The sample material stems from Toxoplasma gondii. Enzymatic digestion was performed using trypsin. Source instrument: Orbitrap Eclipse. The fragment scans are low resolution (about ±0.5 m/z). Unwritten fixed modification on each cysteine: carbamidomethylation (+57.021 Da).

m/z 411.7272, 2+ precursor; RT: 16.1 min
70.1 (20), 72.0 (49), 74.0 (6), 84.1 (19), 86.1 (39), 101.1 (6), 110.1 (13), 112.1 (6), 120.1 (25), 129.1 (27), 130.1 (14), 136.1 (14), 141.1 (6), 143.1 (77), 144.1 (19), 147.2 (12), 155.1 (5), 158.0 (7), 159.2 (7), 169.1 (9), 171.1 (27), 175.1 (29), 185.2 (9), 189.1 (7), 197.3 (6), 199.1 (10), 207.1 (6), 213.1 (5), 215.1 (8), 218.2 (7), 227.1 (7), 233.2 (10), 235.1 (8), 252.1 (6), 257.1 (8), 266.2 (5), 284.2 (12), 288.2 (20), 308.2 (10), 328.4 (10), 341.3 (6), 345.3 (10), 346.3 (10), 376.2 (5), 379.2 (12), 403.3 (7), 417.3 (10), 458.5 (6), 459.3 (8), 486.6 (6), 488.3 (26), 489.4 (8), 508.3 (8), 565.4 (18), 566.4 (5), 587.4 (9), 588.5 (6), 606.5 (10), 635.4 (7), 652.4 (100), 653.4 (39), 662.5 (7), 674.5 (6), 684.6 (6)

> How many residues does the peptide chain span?
8 residues long.

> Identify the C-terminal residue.
That is arginine (R).

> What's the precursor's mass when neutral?
821.440 Da = 2 × (m/z − 1.00728).

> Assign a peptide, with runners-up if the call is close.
{"AVSGYAVR": 0.99}

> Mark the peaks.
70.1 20 ?
72.0 49 imm(V)
74.0 6 ?
84.1 19 ?
86.1 39 ?
101.1 6 ?
110.1 13 ?
112.1 6 ?
120.1 25 ?
129.1 27 ?
130.1 14 ?
136.1 14 imm(Y)
141.1 6 ?
143.1 77 a2
144.1 19 ?
147.2 12 ?
155.1 5 ?
158.0 7 ?
159.2 7 ?
169.1 9 ?
171.1 27 b2
175.1 29 y1
185.2 9 ?
189.1 7 ?
197.3 6 ?
199.1 10 ?
207.1 6 ?
213.1 5 ?
215.1 8 ?
218.2 7 ?
227.1 7 ?
233.2 10 ?
235.1 8 ?
252.1 6 ?
257.1 8 ?
266.2 5 ?
284.2 12 ?
288.2 20 ?
308.2 10 ?
328.4 10 ?
341.3 6 ?
345.3 10 y3
346.3 10 ?
376.2 5 y7^2
379.2 12 ?
403.3 7 ?
417.3 10 ?
458.5 6 ?
459.3 8 ?
486.6 6 ?
488.3 26 ?
489.4 8 ?
508.3 8 y4
565.4 18 y5
566.4 5 y5+i
587.4 9 ?
588.5 6 ?
606.5 10 ?
635.4 7 y6-NH3
652.4 100 y6
653.4 39 y6+i
662.5 7 ?
674.5 6 ?
684.6 6 ?